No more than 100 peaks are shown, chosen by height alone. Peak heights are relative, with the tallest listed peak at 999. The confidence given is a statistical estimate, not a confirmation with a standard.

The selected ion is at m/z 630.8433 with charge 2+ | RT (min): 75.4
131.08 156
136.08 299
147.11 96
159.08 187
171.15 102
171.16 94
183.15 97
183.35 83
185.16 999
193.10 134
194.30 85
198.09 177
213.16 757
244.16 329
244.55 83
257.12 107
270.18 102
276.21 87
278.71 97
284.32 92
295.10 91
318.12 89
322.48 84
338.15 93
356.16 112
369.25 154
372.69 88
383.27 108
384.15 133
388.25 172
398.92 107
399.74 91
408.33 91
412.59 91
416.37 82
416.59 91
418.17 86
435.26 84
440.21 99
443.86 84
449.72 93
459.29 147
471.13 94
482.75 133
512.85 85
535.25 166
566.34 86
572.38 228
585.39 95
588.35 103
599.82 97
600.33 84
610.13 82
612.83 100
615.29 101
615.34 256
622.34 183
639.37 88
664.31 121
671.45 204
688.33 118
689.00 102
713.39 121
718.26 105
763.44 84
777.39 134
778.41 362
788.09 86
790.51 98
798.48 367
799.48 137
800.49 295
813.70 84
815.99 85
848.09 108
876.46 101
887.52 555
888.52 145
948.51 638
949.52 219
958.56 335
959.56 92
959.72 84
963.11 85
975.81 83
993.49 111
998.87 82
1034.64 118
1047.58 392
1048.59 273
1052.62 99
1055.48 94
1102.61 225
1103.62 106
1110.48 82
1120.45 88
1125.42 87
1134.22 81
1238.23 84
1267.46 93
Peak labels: 887.52 (y_9), 958.56 (y_10), 800.49 (y_8), 572.38 (y_6), 1102.61 (y_12), 671.45 (y_7), 159.08 (b_2), 198.09 (b_3-H2O), 388.25 (y_4), 131.08 (a_2), 459.29 (y_5), 888.52 (y_9 iso1), 356.16 (b_5-H2O), 1103.62 (y_12 iso1), 147.11 (y_1), 959.56 (y_10 iso1), 435.26 (y_9-H2O(2+))
Proposed peptide: GTGSASEVLAGALK
How sure: 99%
Alternatives: none close
Modified residues: none; Cleavages seen: 9 of 13; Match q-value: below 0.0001; Source protein: C-terminal processing peptidase (CHLRE_10g420550v5, A0A2K3D954); Protein positions: 408-421; Species: Chlamydomonas reinhardtii; Observed mass: 1259.672 Da

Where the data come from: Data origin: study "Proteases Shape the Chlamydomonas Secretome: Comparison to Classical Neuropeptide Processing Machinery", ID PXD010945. The sample originates from Chlamydomonas reinhardtii. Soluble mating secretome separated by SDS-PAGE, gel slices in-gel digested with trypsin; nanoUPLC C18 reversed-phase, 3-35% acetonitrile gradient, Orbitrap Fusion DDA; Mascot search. Recorded for this sample: material: soluble secretome of mating gametes; extract: SDS-PAGE gel slice, tryptic digest. Proteins were subjected to digestion with trypsin. MS used: Orbitrap Fusion.